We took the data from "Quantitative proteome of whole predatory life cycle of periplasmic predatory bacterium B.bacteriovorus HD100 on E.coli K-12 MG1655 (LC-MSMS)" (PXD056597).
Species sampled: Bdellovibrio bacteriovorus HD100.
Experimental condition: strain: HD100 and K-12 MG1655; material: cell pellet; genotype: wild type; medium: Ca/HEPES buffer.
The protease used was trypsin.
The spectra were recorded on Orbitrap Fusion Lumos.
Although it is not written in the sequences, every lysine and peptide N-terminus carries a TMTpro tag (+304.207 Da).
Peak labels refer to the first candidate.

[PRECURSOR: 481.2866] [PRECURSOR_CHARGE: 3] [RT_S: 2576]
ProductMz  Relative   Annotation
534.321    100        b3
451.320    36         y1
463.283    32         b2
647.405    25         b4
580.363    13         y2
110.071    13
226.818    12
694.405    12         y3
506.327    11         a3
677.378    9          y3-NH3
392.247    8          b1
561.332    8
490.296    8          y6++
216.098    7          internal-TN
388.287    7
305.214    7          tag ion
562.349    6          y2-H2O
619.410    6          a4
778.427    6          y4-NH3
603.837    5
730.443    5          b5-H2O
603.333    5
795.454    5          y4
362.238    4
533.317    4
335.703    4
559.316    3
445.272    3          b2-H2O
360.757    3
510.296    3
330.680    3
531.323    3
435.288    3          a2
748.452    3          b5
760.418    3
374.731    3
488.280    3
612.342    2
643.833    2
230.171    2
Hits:
1. SAAITNEK, probability 99%
Modified residues: only the fixed ones
Elemental formula: C50[13C]14H110N12[15N]4O20
Explained intensity: 76%
Bond coverage: 7 of 7
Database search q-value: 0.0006
Source protein: Fumarate hydratase class II (fumC, Q6MNE0)
Residues: 57-64
Species: Bdellovibrio bacteriovorus
Precursor neutral mass: 1440.838 Da
Order not shown by the fragments: none